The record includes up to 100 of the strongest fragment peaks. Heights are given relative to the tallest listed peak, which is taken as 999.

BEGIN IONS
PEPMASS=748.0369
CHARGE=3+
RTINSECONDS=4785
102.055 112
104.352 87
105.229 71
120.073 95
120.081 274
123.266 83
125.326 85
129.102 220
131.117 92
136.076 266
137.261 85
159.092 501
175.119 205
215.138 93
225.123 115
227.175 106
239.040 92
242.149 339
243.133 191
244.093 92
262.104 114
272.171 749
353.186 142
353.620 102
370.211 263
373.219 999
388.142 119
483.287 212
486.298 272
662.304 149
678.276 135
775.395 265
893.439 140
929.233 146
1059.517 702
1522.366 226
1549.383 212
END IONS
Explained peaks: y1 at 175.119, y2 at 272.171, y3 at 373.219, y4 at 486.298, y9 at 1059.517, b2 at 242.149, b3 at 370.211, b4 at 483.287, b2-NH3 at 225.123, b3-NH3 at 353.186, internal LT at 215.138, internal LL at 227.175, internal LE at 243.133, E immonium at 102.055, W immonium at 159.092
Proposed sequence: LQQLLEEEAEGTDNWLTPR
Chance of being right: 90%
Mods: none
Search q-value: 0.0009
Neutral mass: 2241.089 Da
Order taken from the database: L1-Q2, L5-E10, G11-W15

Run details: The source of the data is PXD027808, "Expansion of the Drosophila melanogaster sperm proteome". The sample was sourced from Drosophila melanogaster. The sample: strain: w1118; material: sperm from seminal vesicles; time: 7 days old; medium: cornmeal medium. The peptides result from digestion with trypsin. MS instrument: Q Exactive.